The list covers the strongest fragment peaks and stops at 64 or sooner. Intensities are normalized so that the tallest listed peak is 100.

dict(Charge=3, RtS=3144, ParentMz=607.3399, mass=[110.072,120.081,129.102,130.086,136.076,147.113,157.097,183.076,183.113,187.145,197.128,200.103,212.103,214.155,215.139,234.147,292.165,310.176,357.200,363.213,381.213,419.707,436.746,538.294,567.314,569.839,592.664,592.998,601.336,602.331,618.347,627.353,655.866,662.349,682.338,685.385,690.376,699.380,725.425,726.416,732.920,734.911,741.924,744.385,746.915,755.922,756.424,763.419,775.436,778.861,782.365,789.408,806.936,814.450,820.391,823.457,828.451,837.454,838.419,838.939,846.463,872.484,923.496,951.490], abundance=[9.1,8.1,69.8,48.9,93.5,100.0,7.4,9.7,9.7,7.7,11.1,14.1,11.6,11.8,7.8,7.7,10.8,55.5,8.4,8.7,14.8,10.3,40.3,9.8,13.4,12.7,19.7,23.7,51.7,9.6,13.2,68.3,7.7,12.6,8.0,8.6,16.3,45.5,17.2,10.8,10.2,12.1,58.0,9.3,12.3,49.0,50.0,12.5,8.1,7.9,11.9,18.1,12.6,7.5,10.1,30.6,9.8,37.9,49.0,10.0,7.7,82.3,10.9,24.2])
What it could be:
1. GTPRLRTTVGVDGSLYK	good
Mods: none
Calculated mass: 1818.9952 Da
Mass error: +1.5 ppm
Bonds covered: 6 of 16
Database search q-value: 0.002
Protein match: Hexokinase-1 (Hk1, P17710)
Taxon: Mus musculus
Stretches of unproven order: G1-V11
What each peak is:
m/z 147.113: y1+
m/z 310.176: y2+
m/z 567.314: y5+
m/z 682.338: y6+
m/z 569.839: b11++
m/z 627.353: b12++
m/z 655.866: b13++
m/z 699.380: b14++
m/z 755.922: b15++
m/z 837.454: b16++
m/z 129.102: y1-H2O+
m/z 130.086: y1-NH3+
m/z 292.165: y2-H2O+
m/z 618.347: b12-H2O++
m/z 690.376: b14-H2O++
m/z 746.915: b15-H2O++
m/z 828.451: b16-H2O++
m/z 601.336: p-H2O+++
m/z 157.097: internal VG
m/z 136.076: Y immonium
m/z 756.424: b15++ M+1

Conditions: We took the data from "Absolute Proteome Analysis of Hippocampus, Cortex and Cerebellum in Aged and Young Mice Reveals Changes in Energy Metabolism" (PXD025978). Species: Mus musculus. Conditions of this sample: strain: C57BL/10J; extract: SDS lysate, MED FASP LysC and trypsin digest. Proteins were digested with trypsin. Data were collected with HCD fragmentation on Q Exactive HF.